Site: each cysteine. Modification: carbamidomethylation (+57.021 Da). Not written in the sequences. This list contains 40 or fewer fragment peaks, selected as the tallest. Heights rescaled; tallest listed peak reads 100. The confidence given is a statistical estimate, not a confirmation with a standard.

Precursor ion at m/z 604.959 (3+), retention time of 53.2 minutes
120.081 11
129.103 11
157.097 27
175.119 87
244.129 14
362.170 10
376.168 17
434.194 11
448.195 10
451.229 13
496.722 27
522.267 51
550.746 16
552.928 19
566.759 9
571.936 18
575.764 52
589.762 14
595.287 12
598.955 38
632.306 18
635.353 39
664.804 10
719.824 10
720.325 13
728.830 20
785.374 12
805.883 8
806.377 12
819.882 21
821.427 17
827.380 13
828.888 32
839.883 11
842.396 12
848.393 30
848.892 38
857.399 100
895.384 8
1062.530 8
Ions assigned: 175.119 is y1 +R, 451.229 is y3 +FE, 522.267 is y4 +A, 635.353 is y5 +L, 821.427 is y6 +W, 1062.530 is y9 +SGP, 664.804 is y11++ +VE(+37.95), 728.830 is y12++ +Q, 785.374 is y13++ +I, 828.888 is y14++ +S, 552.928 is y14+++, 857.399 is y15++ +G, 571.936 is y15+++, 157.097 is b2 +VG, 244.129 is b3 +S, 895.384 is b9, 719.824 is y12-H2O++, 819.882 is y14-H2O++, 848.393 is y15-H2O++, 848.892 is y15-NH3++, 129.103 is a2, 598.955 is precursor-H2O+++, 120.081 is immonium F, 720.325 is y12-H2O++ iso1
Sequence: VGSIQVESGPWLAFER with a calcium ion in place of two protons (+37.947 Da) (unlocalised) (prob. 0.90)
Protein: Beta-crystallin B3 (CRYBB3, P19141) | Taxon: Bos taurus | Observed mass: 1811.855 Da

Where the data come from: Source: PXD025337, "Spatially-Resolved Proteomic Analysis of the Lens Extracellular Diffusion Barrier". Species sampled: Bos taurus. Recorded for this sample: material: lens cortex (laser capture microdissected). Peptides were produced with trypsin as the protease. The spectra come from Q Exactive Plus, and fragmentation was by HCD.